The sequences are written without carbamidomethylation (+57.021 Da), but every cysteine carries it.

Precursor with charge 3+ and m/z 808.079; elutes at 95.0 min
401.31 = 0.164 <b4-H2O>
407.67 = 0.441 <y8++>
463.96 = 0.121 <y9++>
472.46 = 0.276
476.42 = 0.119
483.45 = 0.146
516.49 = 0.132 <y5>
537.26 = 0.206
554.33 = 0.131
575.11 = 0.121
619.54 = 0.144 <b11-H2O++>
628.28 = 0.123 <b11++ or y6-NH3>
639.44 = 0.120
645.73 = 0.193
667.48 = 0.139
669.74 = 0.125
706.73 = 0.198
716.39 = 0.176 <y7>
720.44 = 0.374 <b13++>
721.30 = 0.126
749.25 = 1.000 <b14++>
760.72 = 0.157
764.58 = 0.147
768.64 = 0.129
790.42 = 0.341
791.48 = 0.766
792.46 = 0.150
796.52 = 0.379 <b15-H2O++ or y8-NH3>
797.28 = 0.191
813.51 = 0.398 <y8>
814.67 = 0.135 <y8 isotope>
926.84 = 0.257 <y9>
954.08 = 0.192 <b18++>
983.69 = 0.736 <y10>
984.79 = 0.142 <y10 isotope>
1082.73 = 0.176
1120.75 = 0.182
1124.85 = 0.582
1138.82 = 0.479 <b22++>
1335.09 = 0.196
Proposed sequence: GFDVLHPMGWDALGLPAENAAIK (90%)
Modified residues: none
Formula: C111H168N28O31S
Calculated mass: 2421.2151 Da
Cleavages seen: 6 of 22
Source protein: Leucine--tRNA ligase (leuS, Q1D366)
Location: 70-92
Neutral mass: 2421.215 Da
Residues whose order the peaks leave open: G1-L13, A17-E18, N19-I22

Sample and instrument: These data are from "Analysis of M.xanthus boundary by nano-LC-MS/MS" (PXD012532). Sample species: Myxococcus xanthus DK 1622. Sample conditions: strain: DK1622; material: colony cells from interaction zone; medium: CTT agar (1.5%); pairing: wild type with wild type (non-boundary); genotype: wild type. The proteins had been digested by trypsin. Fragmentation: CID; instrument: LTQ Orbitrap Velos. Low-resolution MS/MS; allow 0.5 m/z on fragment masses.